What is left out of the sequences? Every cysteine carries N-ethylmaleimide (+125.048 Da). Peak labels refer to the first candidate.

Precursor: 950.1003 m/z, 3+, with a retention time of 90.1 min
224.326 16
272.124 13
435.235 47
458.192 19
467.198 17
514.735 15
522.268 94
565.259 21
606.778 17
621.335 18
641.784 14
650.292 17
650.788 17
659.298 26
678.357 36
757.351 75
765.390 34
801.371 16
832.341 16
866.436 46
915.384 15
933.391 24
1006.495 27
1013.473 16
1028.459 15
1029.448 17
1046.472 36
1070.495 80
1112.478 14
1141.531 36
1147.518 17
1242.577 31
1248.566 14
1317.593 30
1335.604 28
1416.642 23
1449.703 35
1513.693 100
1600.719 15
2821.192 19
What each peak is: 272.124 [int(SPS)] | 435.235 [y_3] | 458.192 [b_7-H2O++] | 467.198 [b_7++] | 514.735 [b_8-H2O++] | 522.268 [y_4] | 565.259 [b_9-H2O++] | 621.335 [y_5] | 659.298 [b_11-H2O++] | 678.357 [y_6] | 757.351 [y_15++] | 765.390 [y_7] | 832.341 [b_6] | 866.436 [y_8] | 915.384 [b_7-H2O] | 933.391 [b_7] | 1006.495 [y_10-CH4SO] | 1013.473 [y_9] | 1028.459 [b_8-H2O] | 1029.448 [b_8-NH3] | 1046.472 [b_8] | 1070.495 [y_10] | 1141.531 [y_11] | 1147.518 [b_9] | 1242.577 [y_12] | 1248.566 [b_10] | 1317.593 [b_11-H2O] | 1335.604 [b_11] | 1416.642 [y_14] | 1449.703 [y_15-CH4SO] | 1513.693 [y_15] | 1600.719 [y_16]
Proposed peptide: QHYM(ox)QQTLTTSPSSTAGM(ox)TSGVSPYR
Estimated probability: 95%
Chemical formula: C118H186N34O44S2; Calculated mass: 2847.2804 Da; Error: -0.5 ppm; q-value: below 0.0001; Protein's organism: Drosophila melanogaster; Residues whose order the peaks leave open: Q1-Q6, P24-R26

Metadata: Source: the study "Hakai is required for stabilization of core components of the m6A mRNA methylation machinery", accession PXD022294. Material from Drosophila melanogaster was analysed. Digestion protease: trypsin. How were the spectra acquired? On Q Exactive Plus, using HCD.